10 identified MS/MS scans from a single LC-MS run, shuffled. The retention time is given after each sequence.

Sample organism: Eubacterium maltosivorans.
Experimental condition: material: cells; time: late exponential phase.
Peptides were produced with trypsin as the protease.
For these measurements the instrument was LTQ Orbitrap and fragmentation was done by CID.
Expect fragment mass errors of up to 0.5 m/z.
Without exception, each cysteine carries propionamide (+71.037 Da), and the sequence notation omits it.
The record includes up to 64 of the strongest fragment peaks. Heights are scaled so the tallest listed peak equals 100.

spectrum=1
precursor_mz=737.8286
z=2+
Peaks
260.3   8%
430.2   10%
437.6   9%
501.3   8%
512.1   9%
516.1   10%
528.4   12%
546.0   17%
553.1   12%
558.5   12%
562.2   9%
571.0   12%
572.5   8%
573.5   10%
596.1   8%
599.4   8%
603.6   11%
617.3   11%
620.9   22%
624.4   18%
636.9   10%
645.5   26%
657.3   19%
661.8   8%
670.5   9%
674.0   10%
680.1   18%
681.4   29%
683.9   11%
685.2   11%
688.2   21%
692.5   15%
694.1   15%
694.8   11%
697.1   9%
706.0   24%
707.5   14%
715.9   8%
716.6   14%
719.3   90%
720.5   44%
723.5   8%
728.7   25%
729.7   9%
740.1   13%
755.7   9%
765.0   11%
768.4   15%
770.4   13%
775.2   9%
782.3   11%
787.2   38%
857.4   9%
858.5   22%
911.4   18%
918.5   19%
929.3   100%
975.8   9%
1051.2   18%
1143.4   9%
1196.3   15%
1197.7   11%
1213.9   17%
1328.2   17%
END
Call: LAM[Oxidation]DVAASEM[Oxidation]YNK
Estimated confidence: 0.99
Assignments: 546.0 b5 | 553.1 y4-H2O | 571.0 y4 | 617.3 b6 | 681.4 y12 2+ | 688.2 b7 | 728.7 precursor-H2O 2+ | 775.2 b8 | 787.2 y6 | 858.5 y7 | 929.3 y8 | 1051.2 b10 | 1143.4 y10
RT: 22.2 min

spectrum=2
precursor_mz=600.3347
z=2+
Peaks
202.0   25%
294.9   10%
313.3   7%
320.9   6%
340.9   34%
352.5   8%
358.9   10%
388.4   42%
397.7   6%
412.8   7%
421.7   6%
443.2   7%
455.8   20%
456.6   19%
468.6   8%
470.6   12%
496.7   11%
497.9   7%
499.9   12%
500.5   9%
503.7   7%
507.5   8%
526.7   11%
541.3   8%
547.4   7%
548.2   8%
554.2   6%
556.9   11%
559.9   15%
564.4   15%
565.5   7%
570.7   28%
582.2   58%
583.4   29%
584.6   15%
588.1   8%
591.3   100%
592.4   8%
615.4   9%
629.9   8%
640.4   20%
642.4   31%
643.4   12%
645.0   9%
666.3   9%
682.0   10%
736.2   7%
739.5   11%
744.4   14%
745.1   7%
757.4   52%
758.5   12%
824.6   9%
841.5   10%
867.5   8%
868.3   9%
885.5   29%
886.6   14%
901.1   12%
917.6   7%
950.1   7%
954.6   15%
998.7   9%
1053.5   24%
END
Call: SNIKDGEPLVK
Estimated confidence: 0.99
Assignments: 202.0 b2 | 443.2 b4 | 499.9 y9 2+ | 541.3 b5-NH3 | 556.9 y10 2+ | 591.3 precursor-H2O 2+ | 615.4 b6 | 642.4 y6 | 643.4 y6 13C | 744.4 b7 | 757.4 y7 | 758.5 y7 13C | 841.5 b8 | 867.5 y8-H2O | 885.5 y8 | 886.6 y8 13C | 954.6 b9 | 998.7 y9 | 1053.5 b10
RT: 15.8 min

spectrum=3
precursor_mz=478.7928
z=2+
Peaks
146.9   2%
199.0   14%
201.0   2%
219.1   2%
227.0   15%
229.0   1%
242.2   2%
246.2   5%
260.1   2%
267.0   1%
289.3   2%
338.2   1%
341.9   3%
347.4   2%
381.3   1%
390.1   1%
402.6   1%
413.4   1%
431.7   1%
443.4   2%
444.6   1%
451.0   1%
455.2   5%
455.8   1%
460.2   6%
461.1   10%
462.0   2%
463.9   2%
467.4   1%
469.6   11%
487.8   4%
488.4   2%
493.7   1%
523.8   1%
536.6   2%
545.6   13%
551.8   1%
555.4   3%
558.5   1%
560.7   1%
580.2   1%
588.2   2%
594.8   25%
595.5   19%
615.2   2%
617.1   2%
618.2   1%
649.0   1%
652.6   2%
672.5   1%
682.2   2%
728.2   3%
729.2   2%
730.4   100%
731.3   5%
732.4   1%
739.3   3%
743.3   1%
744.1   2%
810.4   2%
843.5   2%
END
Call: IIDGGVLAAK
Estimated confidence: 0.99
Assignments: 199.0 a2 | 201.0 y2-NH3 | 227.0 b2 | 289.3 y3 | 469.6 precursor-H2O 2+ | 555.4 b6 | 615.2 y7 | 730.4 y8 | 731.3 y8 13C | 739.3 b8 | 810.4 b9 | 843.5 y9
RT: 39.7 min

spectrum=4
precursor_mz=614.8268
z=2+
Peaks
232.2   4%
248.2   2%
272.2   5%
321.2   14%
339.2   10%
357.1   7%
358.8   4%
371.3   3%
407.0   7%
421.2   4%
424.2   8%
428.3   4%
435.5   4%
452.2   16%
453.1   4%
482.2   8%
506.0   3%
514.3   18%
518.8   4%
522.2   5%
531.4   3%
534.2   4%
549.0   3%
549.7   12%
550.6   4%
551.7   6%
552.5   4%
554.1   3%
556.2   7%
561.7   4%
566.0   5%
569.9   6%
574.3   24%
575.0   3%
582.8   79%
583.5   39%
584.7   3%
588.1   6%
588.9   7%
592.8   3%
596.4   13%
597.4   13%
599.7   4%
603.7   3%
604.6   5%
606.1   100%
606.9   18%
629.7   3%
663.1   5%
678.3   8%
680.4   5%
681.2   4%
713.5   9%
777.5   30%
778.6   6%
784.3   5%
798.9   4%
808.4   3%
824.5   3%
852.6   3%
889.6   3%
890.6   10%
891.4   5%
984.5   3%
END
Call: SNHIVEKVM[Oxidation]R
Estimated confidence: 0.99
Assignments: 321.2 b3-H2O | 339.2 b3 | 421.2 y3 | 424.2 a4 | 452.2 b4 | 453.1 b4 13C | 514.3 y8 2+ | 531.4 y4-H2O | 549.7 y4 | 550.6 y4 13C | 606.1 precursor-H2O 2+ | 678.3 y5 | 680.4 b6 | 777.5 y6 | 778.6 y6 13C | 808.4 b7 | 889.6 b8-H2O | 890.6 y7 | 891.4 y7 13C
RT: 6.8 min

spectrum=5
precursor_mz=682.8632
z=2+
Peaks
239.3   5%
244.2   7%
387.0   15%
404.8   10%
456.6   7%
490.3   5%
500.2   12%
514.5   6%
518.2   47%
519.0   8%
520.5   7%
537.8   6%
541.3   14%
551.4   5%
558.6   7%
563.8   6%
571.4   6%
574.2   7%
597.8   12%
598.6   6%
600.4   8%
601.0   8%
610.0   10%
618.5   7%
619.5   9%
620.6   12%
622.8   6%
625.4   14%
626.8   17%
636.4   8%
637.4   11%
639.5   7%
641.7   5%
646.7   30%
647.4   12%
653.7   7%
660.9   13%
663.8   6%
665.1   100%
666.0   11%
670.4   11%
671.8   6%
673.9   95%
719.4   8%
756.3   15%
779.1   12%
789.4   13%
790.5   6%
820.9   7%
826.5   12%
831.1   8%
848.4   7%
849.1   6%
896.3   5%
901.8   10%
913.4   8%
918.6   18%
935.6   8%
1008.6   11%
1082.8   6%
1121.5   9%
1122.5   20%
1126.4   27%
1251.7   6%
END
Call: IGLYEGSKSWPK
Estimated confidence: 0.99
Assignments: 244.2 y2 | 500.2 y4-NH3 | 541.3 y9 2+ | 597.8 y10 2+ | 610.0 b11 2+ | 673.9 precursor-H2O 2+ | 789.4 y7 | 790.5 y7 13C | 848.4 b8 | 918.6 y8 | 935.6 b9 | 1121.5 b10 | 1251.7 y11
RT: 59.8 min

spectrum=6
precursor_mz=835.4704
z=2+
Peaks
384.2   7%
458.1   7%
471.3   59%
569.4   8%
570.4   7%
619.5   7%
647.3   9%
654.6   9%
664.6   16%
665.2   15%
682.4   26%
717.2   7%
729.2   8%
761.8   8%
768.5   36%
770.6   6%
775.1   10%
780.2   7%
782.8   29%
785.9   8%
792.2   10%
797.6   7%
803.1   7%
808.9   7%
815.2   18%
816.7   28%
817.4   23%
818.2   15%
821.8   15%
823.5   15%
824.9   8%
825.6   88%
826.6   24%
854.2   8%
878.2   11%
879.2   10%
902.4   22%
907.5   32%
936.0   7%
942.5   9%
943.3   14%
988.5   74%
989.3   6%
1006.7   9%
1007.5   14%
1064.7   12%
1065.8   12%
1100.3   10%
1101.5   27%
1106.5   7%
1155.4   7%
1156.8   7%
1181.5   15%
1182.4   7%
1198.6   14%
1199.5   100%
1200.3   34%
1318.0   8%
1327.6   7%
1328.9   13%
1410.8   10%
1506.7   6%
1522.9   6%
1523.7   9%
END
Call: GQGVQVIYGPTVPNIK
Estimated confidence: 0.99
Assignments: 471.3 y4 | 569.4 b6 | 665.2 b7-NH3 or y12 2+ | 682.4 b7 | 768.5 y7 | 825.6 y8 | 902.4 b9 | 988.5 y9 | 1100.3 b11 | 1101.5 y10 | 1199.5 b12 | 1200.3 b12 13C | 1328.9 y12 | 1410.8 b14 | 1506.7 b15-NH3 | 1523.7 b15
RT: 84.5 min

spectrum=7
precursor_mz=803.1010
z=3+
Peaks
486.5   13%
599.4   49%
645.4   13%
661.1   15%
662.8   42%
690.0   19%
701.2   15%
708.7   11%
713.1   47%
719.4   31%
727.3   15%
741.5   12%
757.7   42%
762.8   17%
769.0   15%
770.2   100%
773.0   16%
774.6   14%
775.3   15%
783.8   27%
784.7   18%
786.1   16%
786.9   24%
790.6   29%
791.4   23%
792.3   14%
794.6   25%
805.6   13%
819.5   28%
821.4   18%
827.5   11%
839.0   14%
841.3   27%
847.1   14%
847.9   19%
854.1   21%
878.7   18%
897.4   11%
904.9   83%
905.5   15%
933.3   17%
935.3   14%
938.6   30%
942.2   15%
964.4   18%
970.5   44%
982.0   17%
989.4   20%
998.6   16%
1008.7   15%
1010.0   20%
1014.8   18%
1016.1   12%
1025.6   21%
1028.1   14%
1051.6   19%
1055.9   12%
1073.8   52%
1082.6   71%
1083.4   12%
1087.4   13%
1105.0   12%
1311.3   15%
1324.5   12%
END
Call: VLETLDRVGIDIIEAGNPGSNPK
Estimated confidence: 0.99
Assignments: 662.8 b12 2+ | 713.1 y7 or y14 2+ | 719.4 b13 2+ | 741.5 y15 2+ | 770.2 y8 | 783.8 b14 2+ | 819.5 b15 2+ | 827.5 b7 | 841.3 y9 | 847.9 b16 2+ | 904.9 b17 2+ | 970.5 y10 | 982.0 b19 2+ | 1025.6 b20 2+ | 1082.6 b21 2+ | 1311.3 y13 | 1324.5 b12
RT: 112.3 min

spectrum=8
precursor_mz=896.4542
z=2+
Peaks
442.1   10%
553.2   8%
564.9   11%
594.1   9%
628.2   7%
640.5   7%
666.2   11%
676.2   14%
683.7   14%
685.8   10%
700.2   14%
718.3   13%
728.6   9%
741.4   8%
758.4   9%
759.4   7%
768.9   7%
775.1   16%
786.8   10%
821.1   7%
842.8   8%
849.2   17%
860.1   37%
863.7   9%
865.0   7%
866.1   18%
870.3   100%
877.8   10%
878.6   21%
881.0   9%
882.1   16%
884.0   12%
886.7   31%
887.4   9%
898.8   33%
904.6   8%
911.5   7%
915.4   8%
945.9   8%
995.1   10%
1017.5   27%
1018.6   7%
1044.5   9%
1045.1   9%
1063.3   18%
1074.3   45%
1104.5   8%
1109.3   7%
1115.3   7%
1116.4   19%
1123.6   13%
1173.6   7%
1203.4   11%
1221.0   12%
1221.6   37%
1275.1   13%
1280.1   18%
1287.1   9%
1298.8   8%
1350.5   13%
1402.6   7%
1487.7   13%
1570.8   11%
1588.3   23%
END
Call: AALGEEFGLPMGTNVTGK
Estimated confidence: 0.99
Assignments: 442.1 b5 | 553.2 b6-H2O | 676.2 y7 | 700.2 b7-H2O | 718.3 b7 | 768.9 y15 2+ | 775.1 b8 | 870.3 b9-H2O | 904.6 y9 | 1017.5 y10 | 1018.6 y10 13C | 1074.3 y11 | 1116.4 b11 | 1173.6 b12 | 1221.6 y12 | 1350.5 y13 | 1487.7 b15 | 1570.8 b16-H2O
RT: 101.0 min

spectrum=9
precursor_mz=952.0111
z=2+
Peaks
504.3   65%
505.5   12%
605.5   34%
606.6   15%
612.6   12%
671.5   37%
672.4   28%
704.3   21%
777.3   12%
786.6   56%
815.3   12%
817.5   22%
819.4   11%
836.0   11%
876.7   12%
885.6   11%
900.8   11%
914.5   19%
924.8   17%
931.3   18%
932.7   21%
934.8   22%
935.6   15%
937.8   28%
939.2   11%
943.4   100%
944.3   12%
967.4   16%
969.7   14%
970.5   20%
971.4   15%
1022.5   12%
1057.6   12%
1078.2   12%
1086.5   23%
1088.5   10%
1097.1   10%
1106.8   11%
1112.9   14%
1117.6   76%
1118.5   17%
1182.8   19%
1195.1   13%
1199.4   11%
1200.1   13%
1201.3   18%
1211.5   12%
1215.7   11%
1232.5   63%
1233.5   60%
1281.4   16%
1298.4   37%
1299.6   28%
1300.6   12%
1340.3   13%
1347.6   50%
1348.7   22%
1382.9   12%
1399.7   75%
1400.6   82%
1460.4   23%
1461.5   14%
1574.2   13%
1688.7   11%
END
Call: SKNLLDDGQDIVTPLFK
Estimated confidence: 0.99
Assignments: 504.3 y4 | 505.5 y4 13C | 605.5 y5 | 606.6 y5 13C | 671.5 b6 | 704.3 y6 | 786.6 b7 | 817.5 y7 | 914.5 y8-H2O | 932.7 y8 | 943.4 precursor-H2O 2+ | 1086.5 b10 | 1117.6 y10 | 1118.5 y10 13C | 1199.4 b11 | 1215.7 y11-NH3 | 1232.5 y11 | 1233.5 y11 13C | 1298.4 b12 | 1299.6 b12 13C | 1347.6 y12 | 1348.7 y12 13C | 1399.7 b13 | 1400.6 b13 13C
RT: 109.3 min

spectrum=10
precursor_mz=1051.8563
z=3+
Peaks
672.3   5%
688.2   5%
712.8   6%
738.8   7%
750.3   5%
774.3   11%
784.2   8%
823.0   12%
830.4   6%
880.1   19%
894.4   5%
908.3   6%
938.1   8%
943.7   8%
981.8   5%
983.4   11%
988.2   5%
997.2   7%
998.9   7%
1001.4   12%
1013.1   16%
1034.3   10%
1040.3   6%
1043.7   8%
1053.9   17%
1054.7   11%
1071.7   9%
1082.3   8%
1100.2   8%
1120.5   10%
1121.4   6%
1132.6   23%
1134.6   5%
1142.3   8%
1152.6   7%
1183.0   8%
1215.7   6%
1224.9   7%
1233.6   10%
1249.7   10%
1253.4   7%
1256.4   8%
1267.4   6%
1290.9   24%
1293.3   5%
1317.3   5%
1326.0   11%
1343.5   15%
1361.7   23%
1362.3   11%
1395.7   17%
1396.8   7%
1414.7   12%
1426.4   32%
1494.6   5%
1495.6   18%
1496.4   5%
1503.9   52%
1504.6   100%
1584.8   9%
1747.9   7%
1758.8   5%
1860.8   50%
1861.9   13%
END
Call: LIIGGNPVTKEACEYVGADDFTTNAAEGVK
Estimated confidence: 0.99
Assignments: 688.2 y7 | 880.1 b16 2+ | 1001.4 b19 2+ | 1132.6 b21 2+ | 1134.6 y11-H2O | 1152.6 y11 | 1183.0 b22 2+ | 1233.6 b23 2+ | 1249.7 y12-H2O | 1267.4 y12 | 1290.9 b24 2+ | 1317.3 b25-H2O 2+ | 1326.0 b25 2+ | 1361.7 b26 2+ | 1395.7 y14 | 1396.8 y14 13C | 1426.4 b27 2+ | 1494.6 y15 | 1495.6 b29-H2O 2+ or b29-NH3 2+ | 1504.6 b29 2+ | 1758.8 b16
RT: 104.8 min